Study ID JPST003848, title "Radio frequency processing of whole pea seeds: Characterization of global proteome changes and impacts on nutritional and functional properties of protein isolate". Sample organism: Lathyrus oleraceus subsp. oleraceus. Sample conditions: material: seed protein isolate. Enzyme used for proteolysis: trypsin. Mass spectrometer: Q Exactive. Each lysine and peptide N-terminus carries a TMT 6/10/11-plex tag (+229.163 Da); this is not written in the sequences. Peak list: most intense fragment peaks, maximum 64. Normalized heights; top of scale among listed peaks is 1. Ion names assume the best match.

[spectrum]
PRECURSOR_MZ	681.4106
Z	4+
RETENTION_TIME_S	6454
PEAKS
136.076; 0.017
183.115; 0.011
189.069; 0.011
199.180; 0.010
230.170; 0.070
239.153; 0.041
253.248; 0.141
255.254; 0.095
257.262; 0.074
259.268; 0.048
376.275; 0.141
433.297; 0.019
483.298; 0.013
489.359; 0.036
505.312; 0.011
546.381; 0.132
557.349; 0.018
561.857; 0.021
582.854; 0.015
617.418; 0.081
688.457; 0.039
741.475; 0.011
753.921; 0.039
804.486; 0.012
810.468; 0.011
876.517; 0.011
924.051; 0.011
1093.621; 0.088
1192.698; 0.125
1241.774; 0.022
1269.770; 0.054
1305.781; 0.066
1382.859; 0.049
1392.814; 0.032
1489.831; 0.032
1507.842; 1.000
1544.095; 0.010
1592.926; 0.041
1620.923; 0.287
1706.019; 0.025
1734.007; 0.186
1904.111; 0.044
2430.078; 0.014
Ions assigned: y1 +K 376.275; y2 +L 489.359; y3 +G 546.381; y4 +A 617.418; y5 +A 688.457; y7 +GM 876.517; b5 1093.621; b6 +V 1192.698; b7 +L 1305.781; b8 +S 1392.814; b9 +D 1507.842; b10 +I 1620.923; b11 +L 1734.007; b12(2+) +L 924.051; b13 +G 1904.111; b9-H2O 1489.831; a10 1592.926; a11 1706.019; internal GM 189.069; whole tag 230.170
Best hit: TEFKEVLSDILLGMAAGLK
How sure: 0.99
Elemental formula: C116[13C]12H215N24[15N]3O34S; Error: +6.4 ppm; Intensity explained: 77%; Cleavages seen: 14 of 18; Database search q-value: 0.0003; Protein: EF-hand domain-containing protein (KIW84_074077, A0A9D4VT33)